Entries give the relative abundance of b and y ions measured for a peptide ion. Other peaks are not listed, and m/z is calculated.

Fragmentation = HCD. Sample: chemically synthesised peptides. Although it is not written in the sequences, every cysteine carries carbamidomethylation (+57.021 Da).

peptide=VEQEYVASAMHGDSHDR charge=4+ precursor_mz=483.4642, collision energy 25
175.12 | 5.5 y1
229.12 | 12.4 b2
257.62 | 2.6 y4^2
342.48 | 1.4 y9^3
357.18 | 4.8 b3
371.49 | 3.3 y10^3
395.17 | 8.3 y11^3
412.18 | 16.0 y7^2
428.19 | 2.1 y12^3
477.70 | 4.3 y8^2
482.55 | 1.6 y13^3
486.22 | 10.5 b4
513.21 | 10.0 y9^2
514.24 | 3.4 y4
525.56 | 1.4 y14^3
556.73 | 47.3 y10^2
568.25 | 2.9 y15^3
592.25 | 100.0 y11^2
641.78 | 22.9 y12^2
649.28 | 15.4 b5
686.29 | 9.8 y6
723.31 | 12.1 y13^2
748.35 | 3.7 b6
787.84 | 6.7 y14^2
823.34 | 6.6 y7

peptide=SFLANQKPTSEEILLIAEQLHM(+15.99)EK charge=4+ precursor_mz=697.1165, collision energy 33
147.11 | 5.6 y1
235.11 | 100.0 b2
276.16 | 3.8 y2
280.63 | 0.6 y4^2
348.19 | 28.6 b3
401.20 | 2.1 y6^2
419.23 | 6.2 b4
423.19 | 16.2 y3
465.72 | 3.2 y7^2
501.24 | 14.6 y8^2
533.27 | 2.3 b5
557.78 | 20.7 y9^2
560.25 | 23.6 y4
571.30 | 2.6 y14^3
602.30 | 0.7 b11^2
614.32 | 13.8 y10^2
661.33 | 2.2 b6
666.35 | 2.9 y17^3
666.83 | 3.9 b12^2
670.87 | 11.6 y11^2
673.33 | 12.5 y5
709.05 | 2.7 y18^3
723.37 | 2.2 b13^2
727.41 | 3.8 y12^2
789.43 | 1.1 b7
789.75 | 4.9 y20^3
791.93 | 1.6 y13^2
801.39 | 8.3 y6
813.42 | 10.2 y21^3
836.45 | 0.7 b15^2
851.12 | 10.4 y22^3
899.97 | 1.5 y15^2
930.43 | 16.1 y7
950.49 | 2.0 y16^2
999.02 | 18.9 y17^2
1001.47 | 34.0 y8
1063.06 | 2.5 y18^2
1114.56 | 22.6 y9
1227.64 | 13.3 y10
1332.64 | 2.8 b12
1340.72 | 5.7 y11
1445.73 | 0.9 b13

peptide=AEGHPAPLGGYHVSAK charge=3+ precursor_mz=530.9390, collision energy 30
147.11 | 32.3 y1
198.09 | 6.7 b4^2
201.09 | 10.0 b2
218.15 | 5.8 y2
258.11 | 5.1 b3
271.16 | 15.7 y5^2
282.13 | 13.3 b6^2
305.18 | 14.1 y3
330.66 | 24.2 b7^2
381.20 | 11.3 y7^2
387.20 | 7.3 b8^2
395.17 | 51.3 b4
404.25 | 14.1 y4
409.71 | 20.0 y8^2
415.71 | 6.3 b9^2
444.22 | 7.6 b10^2
466.25 | 10.8 y9^2
492.22 | 8.3 b5
514.78 | 100.0 y10^2
541.31 | 22.7 y5
550.30 | 11.4 y11^2
563.26 | 39.6 b6
594.28 | 18.9 b12^2
598.82 | 46.1 y12^2
643.82 | 8.7 b13^2
660.31 | 6.5 b7
687.33 | 10.9 b14^2
695.86 | 7.7 y14^2
704.37 | 9.0 y6
761.39 | 14.2 y7
773.39 | 12.4 b8
818.42 | 57.4 y8
887.44 | 9.4 b10
931.50 | 13.6 y9
1028.55 | 16.9 y10
1050.50 | 7.3 b11
1196.64 | 8.4 y12

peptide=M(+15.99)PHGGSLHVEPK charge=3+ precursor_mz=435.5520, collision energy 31
147.11 | 27.1 y1
244.17 | 100.0 y2
245.10 | 17.4 b2
305.17 | 17.6 y5^2
373.21 | 5.7 y3
405.23 | 3.7 y7^2
417.19 | 32.7 b8^2
462.25 | 11.1 y9^2
466.72 | 12.6 b9^2
472.28 | 17.4 y4
530.78 | 41.7 y10^2
579.31 | 4.7 y11^2
696.31 | 14.8 b7
833.37 | 5.9 b8
923.49 | 5.9 y9

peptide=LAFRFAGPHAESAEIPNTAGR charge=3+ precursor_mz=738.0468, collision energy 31
175.12 | 5.1 y1
185.13 | 2.9 b2
232.14 | 2.0 y2
303.18 | 2.9 y3
308.16 | 8.2 y6^2
364.71 | 1.6 y7^2
382.22 | 2.5 b7^2
404.23 | 2.2 y4
430.74 | 5.5 b8^2
488.30 | 3.2 b4
499.27 | 70.2 b9^2
518.27 | 4.5 y5
534.79 | 38.8 b10^2
599.31 | 56.4 b11^2
615.32 | 100.0 y6
635.37 | 1.5 b5
642.83 | 28.9 b12^2
676.83 | 1.6 y13^2
678.35 | 16.3 b13^2
706.40 | 8.3 b6
725.36 | 3.3 y14^2
728.40 | 23.2 y7
742.87 | 66.3 b14^2
753.87 | 1.9 y15^2
763.42 | 31.0 b7
789.39 | 1.3 y16^2
799.41 | 19.5 b15^2
857.45 | 22.1 y8
860.48 | 6.0 b8
862.92 | 1.9 y17^2
928.48 | 17.6 y9
997.54 | 8.2 b9
1014.51 | 1.5 y19^2
1015.52 | 32.3 y10
1050.02 | 2.2 y20^2
1068.57 | 1.2 b10
1144.56 | 23.1 y11
1197.62 | 2.4 b11
1215.60 | 18.7 y12
1352.66 | 2.0 y13
1484.73 | 2.0 b14

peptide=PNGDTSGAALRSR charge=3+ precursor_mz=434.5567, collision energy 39
175.12 | 25.5 y1
212.10 | 16.6 b2
262.15 | 11.3 y2
269.12 | 3.2 b3
301.69 | 3.0 y5^2
337.21 | 5.0 y6^2
365.72 | 15.8 y7^2
384.15 | 3.1 b4
409.24 | 28.4 y8^2
459.76 | 100.0 y9^2
517.27 | 10.0 y10^2
545.78 | 45.6 y11^2
602.37 | 4.3 y5
602.81 | 70.1 y12^2
673.41 | 2.8 y6
730.43 | 7.6 y7
817.46 | 8.2 y8

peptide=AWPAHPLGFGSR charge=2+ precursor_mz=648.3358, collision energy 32
175.12 | 3.9 y1
258.12 | 18.2 b2
355.18 | 4.6 b3
367.20 | 5.4 y7^2
426.21 | 1.9 b4
435.73 | 25.5 y8^2
471.25 | 4.1 y9^2
519.78 | 75.1 y10^2
523.26 | 4.7 y5
563.27 | 3.5 b5
612.82 | 6.6 y11^2
636.35 | 5.2 y6
733.40 | 100.0 y7
870.46 | 19.2 y8
941.50 | 9.3 y9
977.50 | 3.8 b9
1034.52 | 26.5 b10
1038.55 | 44.7 y10

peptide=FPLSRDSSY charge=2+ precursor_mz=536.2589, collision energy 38
182.08 | 20.9 y1
245.13 | 7.6 b2
269.11 | 5.9 y2
358.69 | 1.2 b6^2
462.72 | 24.6 y8^2
627.27 | 4.0 y5
714.31 | 70.8 y6
716.37 | 2.2 b6
803.40 | 0.8 b7
827.39 | 100.0 y7
890.44 | 2.0 b8
924.44 | 44.5 y8

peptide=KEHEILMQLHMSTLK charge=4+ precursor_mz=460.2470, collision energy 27
147.11 | 39.6 y1
198.11 | 2.6 b3^2
260.20 | 11.5 y2
262.63 | 12.9 b4^2
319.17 | 19.5 b5^2
358.69 | 12.8 y6^2
375.71 | 11.9 b6^2
395.20 | 18.6 b3
401.22 | 7.3 y10^3
415.23 | 6.8 y7^2
420.56 | 2.4 b10^3
441.23 | 14.7 b7^2
448.28 | 15.6 y4
479.26 | 17.3 y8^2
505.26 | 7.9 b8^2
524.25 | 27.3 b4
527.61 | 2.4 y13^3
544.78 | 94.8 y9^2
561.80 | 3.2 b9^2
564.63 | 9.8 b14^3
570.63 | 6.7 y14^3
579.32 | 36.3 y5
601.33 | 100.0 y10^2
630.33 | 6.3 b10^2
637.33 | 19.2 b5
657.87 | 12.9 y11^2
695.85 | 6.5 b11^2
716.38 | 29.0 y6
722.39 | 6.5 y12^2
750.41 | 3.5 b6
789.89 | 9.4 b13^2
829.46 | 18.0 y7
957.52 | 10.2 y8
1009.51 | 3.1 b8
1088.56 | 3.1 y9

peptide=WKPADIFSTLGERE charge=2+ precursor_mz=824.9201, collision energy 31
148.06 | 0.2 y1
304.16 | 2.2 y2
315.18 | 10.8 b2
412.23 | 0.7 b3
433.20 | 0.7 y3
490.23 | 3.7 y4
598.30 | 0.7 b5
603.31 | 2.7 y5
667.83 | 10.4 y12^2
704.36 | 3.3 y6
711.38 | 0.4 b6
731.88 | 7.5 y13^2
751.39 | 0.3 b13^2
791.39 | 10.3 y7
858.45 | 0.2 b7
938.46 | 17.0 y8
1051.54 | 12.5 y9
1166.57 | 8.2 y10
1237.61 | 6.1 y11
1334.66 | 100.0 y12
1462.75 | 0.3 y13